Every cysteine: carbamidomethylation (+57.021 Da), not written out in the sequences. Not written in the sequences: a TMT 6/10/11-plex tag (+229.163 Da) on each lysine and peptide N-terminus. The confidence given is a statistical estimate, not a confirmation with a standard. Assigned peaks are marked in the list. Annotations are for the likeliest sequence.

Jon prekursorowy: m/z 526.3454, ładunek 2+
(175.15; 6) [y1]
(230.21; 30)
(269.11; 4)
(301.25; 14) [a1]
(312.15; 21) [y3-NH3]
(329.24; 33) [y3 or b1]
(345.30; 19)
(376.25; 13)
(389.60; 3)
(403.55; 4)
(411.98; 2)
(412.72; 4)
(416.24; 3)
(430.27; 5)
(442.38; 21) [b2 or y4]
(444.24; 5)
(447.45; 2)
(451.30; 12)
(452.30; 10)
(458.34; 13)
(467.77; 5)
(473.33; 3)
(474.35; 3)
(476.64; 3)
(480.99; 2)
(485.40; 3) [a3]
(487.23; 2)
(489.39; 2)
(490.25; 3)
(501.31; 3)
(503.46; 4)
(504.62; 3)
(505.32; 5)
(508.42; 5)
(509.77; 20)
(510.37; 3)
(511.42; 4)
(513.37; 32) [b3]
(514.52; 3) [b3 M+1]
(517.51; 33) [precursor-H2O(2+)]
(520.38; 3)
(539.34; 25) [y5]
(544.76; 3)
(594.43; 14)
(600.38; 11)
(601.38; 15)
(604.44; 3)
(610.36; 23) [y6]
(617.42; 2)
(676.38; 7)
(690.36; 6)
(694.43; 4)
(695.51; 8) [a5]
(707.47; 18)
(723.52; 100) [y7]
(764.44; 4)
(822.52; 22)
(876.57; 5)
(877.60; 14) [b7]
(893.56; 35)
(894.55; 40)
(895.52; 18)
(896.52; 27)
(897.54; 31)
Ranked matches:
1. VLAPLPGR	secure, 98%
Elemental formula: C46[13C]4H87N12[15N]O11
Explained intensity: 42%
Cleavages seen: 4 of 7
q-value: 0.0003
From protein: Ribose-5-phosphate isomerase (RPIA, P49247)
Protein positions: 14-21
Measured neutral mass: 1050.676 Da
Order not shown by the fragments: P4-G7

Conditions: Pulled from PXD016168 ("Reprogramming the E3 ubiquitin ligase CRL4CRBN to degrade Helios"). The sample derives from Homo sapiens. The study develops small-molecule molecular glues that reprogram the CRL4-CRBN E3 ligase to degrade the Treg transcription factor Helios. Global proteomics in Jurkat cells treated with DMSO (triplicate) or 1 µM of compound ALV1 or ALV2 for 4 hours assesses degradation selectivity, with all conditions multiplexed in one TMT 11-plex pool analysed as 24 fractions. Sample details: run type: fraction series; strain: Jurkat; material: cells; health: T-cell acute lymphoblastic leukemia cell line; time: 4 hours; tmt channels: vehicle (DMSO) x3, ALV1 1 µM, ALV2 1 µM; fraction: 7. Digested with trypsin. The mass spectrometer used was Orbitrap Fusion Lumos, with CID as the fragmentation method. Fragment m/z values are accurate only to about 0.5.